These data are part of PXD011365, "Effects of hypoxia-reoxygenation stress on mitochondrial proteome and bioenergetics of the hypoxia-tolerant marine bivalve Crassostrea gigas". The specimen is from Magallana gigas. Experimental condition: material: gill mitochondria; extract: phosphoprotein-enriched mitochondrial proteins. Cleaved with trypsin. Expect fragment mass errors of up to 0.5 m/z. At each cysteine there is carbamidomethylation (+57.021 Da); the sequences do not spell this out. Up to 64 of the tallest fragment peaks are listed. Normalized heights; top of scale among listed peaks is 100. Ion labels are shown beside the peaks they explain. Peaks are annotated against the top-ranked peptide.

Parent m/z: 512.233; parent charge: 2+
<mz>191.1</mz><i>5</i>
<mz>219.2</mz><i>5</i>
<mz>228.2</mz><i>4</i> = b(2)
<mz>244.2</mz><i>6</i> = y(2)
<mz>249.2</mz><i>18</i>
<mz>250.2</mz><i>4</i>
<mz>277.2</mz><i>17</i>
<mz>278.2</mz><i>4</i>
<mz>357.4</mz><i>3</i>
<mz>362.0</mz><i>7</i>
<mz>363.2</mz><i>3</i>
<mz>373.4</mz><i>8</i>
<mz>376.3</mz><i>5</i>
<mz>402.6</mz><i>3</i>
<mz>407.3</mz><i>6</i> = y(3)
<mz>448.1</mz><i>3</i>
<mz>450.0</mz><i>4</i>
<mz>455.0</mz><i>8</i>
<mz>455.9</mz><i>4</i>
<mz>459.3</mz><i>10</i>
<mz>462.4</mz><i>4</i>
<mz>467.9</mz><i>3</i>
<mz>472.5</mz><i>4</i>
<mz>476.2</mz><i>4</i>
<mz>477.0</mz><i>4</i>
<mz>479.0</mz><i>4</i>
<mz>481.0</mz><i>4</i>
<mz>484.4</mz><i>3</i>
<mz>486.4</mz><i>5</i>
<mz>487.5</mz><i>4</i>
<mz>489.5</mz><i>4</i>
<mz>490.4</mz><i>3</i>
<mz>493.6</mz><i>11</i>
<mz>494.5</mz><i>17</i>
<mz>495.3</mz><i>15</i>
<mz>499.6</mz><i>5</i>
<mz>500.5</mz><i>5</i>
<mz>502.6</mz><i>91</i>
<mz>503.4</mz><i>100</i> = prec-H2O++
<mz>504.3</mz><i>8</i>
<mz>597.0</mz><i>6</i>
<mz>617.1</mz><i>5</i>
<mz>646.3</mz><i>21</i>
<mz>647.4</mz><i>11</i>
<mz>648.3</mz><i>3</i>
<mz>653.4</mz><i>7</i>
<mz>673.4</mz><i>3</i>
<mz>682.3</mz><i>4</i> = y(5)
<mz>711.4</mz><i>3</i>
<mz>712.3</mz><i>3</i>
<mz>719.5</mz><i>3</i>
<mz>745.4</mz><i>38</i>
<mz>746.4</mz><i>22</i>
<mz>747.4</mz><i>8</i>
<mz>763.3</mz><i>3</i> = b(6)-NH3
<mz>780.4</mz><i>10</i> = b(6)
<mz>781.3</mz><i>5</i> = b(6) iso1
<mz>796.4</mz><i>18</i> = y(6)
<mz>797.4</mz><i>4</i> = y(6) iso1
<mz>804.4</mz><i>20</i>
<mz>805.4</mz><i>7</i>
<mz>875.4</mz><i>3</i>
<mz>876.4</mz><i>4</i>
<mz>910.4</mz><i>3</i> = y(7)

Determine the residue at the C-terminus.
That is lysine (K).

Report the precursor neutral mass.
Using (m/z − 1.00728) × 2, the mass is 1022.451 Da.

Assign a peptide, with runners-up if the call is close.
{"LNNCDYPK": "99%"}

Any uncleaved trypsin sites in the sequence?
It has none.

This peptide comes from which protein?
tRNA wybutosine-synthesizing protein 5 (A0A8W8J2H4), residues 320 to 327; number of other genes with the same peptide: 1.